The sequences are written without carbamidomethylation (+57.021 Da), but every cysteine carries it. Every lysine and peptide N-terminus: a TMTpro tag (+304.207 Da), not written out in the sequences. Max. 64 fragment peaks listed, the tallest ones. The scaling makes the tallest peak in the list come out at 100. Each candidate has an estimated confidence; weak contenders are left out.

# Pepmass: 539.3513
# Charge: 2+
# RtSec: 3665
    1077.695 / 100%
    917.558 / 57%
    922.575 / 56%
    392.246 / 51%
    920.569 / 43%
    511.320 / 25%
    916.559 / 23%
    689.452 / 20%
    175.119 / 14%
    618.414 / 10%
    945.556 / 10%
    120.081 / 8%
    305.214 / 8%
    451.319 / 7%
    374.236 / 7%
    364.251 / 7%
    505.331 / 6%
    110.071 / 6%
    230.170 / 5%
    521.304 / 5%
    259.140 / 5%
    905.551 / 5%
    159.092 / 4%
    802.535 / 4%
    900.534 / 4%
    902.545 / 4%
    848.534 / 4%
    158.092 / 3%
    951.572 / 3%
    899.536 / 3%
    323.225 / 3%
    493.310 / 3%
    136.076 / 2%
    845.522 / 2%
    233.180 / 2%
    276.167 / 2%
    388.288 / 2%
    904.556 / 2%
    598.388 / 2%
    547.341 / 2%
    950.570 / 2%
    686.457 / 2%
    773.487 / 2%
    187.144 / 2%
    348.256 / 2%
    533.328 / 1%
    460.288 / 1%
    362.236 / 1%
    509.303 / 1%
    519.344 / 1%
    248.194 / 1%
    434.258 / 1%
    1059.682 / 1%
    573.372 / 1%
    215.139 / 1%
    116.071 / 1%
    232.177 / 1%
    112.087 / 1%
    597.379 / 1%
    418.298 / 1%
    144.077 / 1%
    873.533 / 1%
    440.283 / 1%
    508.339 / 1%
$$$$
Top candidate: SLLAITR
Est. probability: 80%
Next best: SLLALTR 10%; SLIALTR 10%
Leucine and isoleucine cannot be told apart here.
Measured neutral mass: 1076.688 Da
Peaks accounted for for the first candidate:
112.09 → imm R-NH3
158.09 → y1-NH3
175.12 → y1
259.14 → y2-NH3
276.17 → y2
305.21 → whole tag
364.25 → a1
392.25 → b1
460.29 → y4
505.33 → b2
573.37 → y5
618.41 → b3
686.46 → y6
689.45 → b4
802.54 → b5
1077.70 → prec

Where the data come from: The analysed material came from Rattus norvegicus. The sample: material: hippocampus; time: young adult (8 weeks old at start); tmt mix: ethanol gavage and water gavage rats; fraction: 16. Proteins were subjected to digestion with trypsin. Instrument of acquisition: Q Exactive HF.